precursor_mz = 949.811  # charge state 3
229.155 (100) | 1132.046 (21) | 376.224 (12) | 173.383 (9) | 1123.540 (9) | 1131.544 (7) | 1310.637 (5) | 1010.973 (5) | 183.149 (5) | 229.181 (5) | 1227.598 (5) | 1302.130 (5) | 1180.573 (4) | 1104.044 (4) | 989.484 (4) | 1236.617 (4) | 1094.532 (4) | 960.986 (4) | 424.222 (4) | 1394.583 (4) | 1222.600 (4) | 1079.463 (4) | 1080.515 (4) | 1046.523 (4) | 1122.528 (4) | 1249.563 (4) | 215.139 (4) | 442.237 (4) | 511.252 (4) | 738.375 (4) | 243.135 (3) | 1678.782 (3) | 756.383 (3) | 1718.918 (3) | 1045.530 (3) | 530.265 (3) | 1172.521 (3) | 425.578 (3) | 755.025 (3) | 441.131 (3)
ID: ELAQSGGLLSGLGSHYFSDGLDGPLFPL
Est. probability: 0.90
Mods: none | Elemental formula: C130H195N31O41 | Calculated monoisotopic mass: 2846.4127 Da | Protein's organism: Ferrimicrobium acidiphilum | Measured neutral mass: 2846.411 Da | Residues whose order the peaks leave open: E1-L2, A3-Q4, S5-L8, L9-L21, D22-G23, P24-L25, P27-L28
Marked peaks:
215.139 a2
229.155 y2
243.135 b2
376.224 y3
424.222 b4-H2O
442.237 b4
511.252 b5-H2O
738.375 b8-H2O
756.383 b8
1045.530 b21++
1046.523 y20++
1094.532 b22-NH3++
1122.528 b23-H2O++
1131.544 b23++
1227.598 b25-H2O++
1236.617 b25++

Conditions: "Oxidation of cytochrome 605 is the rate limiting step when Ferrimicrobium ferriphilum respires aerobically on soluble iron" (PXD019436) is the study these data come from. The sample analysed here came from Ferrimicrobium acidiphilum DSM 19497. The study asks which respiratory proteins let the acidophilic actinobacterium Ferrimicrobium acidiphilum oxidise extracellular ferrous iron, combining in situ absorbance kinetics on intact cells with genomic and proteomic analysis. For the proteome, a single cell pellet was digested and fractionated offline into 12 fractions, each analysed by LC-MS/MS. Sample conditions: strain: DSM 19497; material: cells. The digest was prepared with trypsin. How were the spectra acquired? On Orbitrap Fusion, using HCD.